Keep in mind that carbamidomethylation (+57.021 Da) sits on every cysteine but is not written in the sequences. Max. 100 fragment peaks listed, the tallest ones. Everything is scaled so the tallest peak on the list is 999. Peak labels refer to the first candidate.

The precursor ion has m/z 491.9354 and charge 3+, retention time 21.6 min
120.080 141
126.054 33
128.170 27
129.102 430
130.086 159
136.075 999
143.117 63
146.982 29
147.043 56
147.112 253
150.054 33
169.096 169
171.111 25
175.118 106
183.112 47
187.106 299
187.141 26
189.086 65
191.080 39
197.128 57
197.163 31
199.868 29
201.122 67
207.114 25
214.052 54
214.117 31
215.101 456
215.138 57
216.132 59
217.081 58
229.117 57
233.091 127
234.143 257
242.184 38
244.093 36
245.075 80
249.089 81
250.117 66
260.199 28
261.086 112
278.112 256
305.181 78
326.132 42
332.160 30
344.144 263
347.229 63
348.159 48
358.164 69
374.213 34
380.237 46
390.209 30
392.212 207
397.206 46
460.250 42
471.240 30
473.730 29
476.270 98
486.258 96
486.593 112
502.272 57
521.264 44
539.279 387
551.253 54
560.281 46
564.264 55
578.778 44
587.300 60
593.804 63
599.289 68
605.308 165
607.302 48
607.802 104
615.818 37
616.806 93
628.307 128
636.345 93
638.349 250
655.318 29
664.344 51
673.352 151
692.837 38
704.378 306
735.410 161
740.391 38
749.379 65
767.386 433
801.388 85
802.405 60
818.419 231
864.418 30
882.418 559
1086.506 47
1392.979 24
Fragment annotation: {"129.102": "y1-18", "147.112": "y1", "130.086": "y1-17", "673.352": "y11^2", "486.593": "p-17^3+i", "607.802": "b10^2", "486.258": "p-17^3", "616.806": "y10^2", "358.164": "b6^2", "599.289": "b10-17^2", "502.272": "y8^2", "551.253": "b9^2", "664.344": "b11^2", "380.237": "y6^2", "242.184": "b2", "260.199": "y2", "187.141": "y3^2"}
ID: KLNDDETRELLK, 0.90
Modifications: none; Elemental formula: C62H108N18O23; Calculated monoisotopic mass: 1472.7835 Da; Backbone bonds with an ion: 7 of 11; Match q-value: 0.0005; Protein's organism: Caenorhabditis elegans

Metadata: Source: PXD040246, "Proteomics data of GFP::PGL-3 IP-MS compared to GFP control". Biological source: Caenorhabditis elegans. The sample: material: embryos; treatment: heat stress (26 °C); extract: GFP-Trap immunoprecipitation. The protein sample was treated with trypsin for digestion. Fragment spectra were generated by HCD and measured on Orbitrap Exploris 480.